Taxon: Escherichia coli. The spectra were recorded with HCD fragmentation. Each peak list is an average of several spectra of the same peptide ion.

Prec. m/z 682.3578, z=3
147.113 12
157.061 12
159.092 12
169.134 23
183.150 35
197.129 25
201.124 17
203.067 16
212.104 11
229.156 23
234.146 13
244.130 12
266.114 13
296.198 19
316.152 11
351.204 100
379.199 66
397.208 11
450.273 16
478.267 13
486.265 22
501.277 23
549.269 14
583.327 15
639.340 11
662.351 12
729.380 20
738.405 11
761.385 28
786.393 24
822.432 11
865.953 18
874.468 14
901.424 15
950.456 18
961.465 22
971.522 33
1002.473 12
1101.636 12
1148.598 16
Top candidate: LKNDFDLDLPIAEWLDK [good]
Modified residues: none; Formula: C95H145N21O29; Bonds covered: 5 of 16; From protein: Protein translocase subunit SecA (secA, P10408); Taxon: Escherichia coli; Stretches of unproven order: L1-D8, A12-D16
Fragment annotation: y1 (147.113) | W immonium (159.092) | y2-H2O (244.130) | y8++ (486.265) | y6 (761.385) | y7 (874.468) | b8 (961.465) | y8 (971.522)